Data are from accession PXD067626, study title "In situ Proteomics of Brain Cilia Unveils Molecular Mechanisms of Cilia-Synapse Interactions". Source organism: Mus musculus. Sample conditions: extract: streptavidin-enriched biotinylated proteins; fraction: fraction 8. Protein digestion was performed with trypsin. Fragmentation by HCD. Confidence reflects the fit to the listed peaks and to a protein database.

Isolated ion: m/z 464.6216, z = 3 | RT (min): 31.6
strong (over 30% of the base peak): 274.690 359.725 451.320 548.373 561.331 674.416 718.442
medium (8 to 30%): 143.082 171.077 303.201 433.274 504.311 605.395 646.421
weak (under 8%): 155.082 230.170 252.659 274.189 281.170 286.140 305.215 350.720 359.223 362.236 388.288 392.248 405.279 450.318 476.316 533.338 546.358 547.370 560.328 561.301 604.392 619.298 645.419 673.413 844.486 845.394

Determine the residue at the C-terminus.
Lysine, i.e. K.

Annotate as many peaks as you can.
y1 +K(tmtpro): 451.320
y2 +P: 548.373
y2 2+: 274.690
y3 +G: 605.395
y3 2+: 303.201
y4 +P(ox): 718.442
y4 2+: 359.725
b1 +(tmtpro)-G: 362.236
b2 +A: 433.274
b3 +A: 504.311
b4 +G: 561.331
b5 +L: 674.416
b7 +P(ox)G: 844.486
a2: 405.279
a3: 476.316
a4: 533.338
a5: 646.421
internal AA: 143.082
internal GP: 155.082
internal P(ox)G: 171.077
whole tag: 305.215

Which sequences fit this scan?
(tmtpro)-GAAGLP(ox)GPK(tmtpro) - fairly confident, 90%

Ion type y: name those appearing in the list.
y1, y2, y3 and y4.

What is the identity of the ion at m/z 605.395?
The signal at m/z 605.395 corresponds to y3, namely the last 3 residues (GPK), charge 1+.